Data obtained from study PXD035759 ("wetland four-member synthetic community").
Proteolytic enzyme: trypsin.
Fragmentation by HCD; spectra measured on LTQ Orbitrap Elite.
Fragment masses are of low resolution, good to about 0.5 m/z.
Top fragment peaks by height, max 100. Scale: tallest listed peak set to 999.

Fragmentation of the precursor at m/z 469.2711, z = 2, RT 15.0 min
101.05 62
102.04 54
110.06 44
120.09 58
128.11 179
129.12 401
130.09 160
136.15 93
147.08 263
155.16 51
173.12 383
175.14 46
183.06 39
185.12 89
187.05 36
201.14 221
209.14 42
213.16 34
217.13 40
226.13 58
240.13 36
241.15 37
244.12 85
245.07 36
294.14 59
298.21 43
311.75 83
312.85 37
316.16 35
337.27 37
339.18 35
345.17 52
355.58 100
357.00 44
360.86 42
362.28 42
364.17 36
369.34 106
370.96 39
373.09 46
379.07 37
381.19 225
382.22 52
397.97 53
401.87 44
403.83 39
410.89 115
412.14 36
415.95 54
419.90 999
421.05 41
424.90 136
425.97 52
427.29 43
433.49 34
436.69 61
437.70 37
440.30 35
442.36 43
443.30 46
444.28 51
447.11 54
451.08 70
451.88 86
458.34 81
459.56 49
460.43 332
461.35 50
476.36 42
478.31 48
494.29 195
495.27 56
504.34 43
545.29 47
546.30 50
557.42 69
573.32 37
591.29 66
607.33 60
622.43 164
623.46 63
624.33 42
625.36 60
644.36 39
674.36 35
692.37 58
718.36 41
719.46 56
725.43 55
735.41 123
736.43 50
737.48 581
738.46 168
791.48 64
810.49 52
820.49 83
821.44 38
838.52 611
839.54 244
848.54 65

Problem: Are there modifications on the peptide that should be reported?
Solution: Nope.

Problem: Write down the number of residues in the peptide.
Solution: 8 amino acid residues.

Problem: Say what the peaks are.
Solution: [(419.90, "y7 2+"), (838.52, "y7"), (737.48, "y6"), (129.12, "y1-H2O"), (173.12, "a2"), (460.43, "p-H2O 2+"), (147.08, "y1"), (839.54, "y7 13C"), (381.19, "y3"), (201.14, "b2"), (494.29, "y4"), (738.46, "y6 13C"), (622.43, "y5"), (410.89, "y7-H2O 2+"), (369.34, "y6 2+"), (311.75, "y5 2+"), (820.49, "y7-H2O"), (557.42, "b5"), (791.48, "b7"), (623.46, "y5 13C"), (294.14, "y2"), (120.09, "immonium F"), (719.46, "y6-H2O"), (495.27, "y4 13C"), (382.22, "y3 13C"), (444.28, "b4"), (298.21, "b3-H2O"), (427.29, "b4-NH3"), (644.36, "b6"), (183.06, "b2-H2O"), (364.17, "y3-NH3"), (316.16, "b3")]

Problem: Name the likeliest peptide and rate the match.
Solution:
  VTDKISFK (99%)

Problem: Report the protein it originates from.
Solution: Endoglucanase G (celCCG, P37700, Ruminiclostridium cellulolyticum), residues 524 to 531.

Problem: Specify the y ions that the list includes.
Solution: y1, y2, y3, y4, y5, y6 and y7.

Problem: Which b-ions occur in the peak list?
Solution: b2, b3, b4, b5, b6 and b7.

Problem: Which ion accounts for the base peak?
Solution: At m/z 419.90 the ion is y7 2+, which denotes the last 7 residues (TDKISFK), charge 2+.